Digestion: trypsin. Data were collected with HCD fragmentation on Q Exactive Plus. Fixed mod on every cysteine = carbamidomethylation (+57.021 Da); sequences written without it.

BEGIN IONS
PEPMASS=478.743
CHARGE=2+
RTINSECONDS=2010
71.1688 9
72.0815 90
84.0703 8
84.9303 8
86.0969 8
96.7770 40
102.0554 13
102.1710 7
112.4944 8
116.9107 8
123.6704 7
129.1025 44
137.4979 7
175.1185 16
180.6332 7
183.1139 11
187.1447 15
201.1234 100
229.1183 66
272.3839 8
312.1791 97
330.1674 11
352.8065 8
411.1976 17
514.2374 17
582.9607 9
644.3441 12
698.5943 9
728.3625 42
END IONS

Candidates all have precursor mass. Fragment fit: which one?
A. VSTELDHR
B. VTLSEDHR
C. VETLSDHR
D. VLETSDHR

C; VETLSDHR.

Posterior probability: 99%
What each peak is: immonium V at 72.08, immonium L/I at 86.10, immonium E at 102.06, y1 at 175.12, a2 at 201.12, b2 at 229.12, y2 at 312.18, b3 at 330.17, y4 at 514.24, y6 at 728.36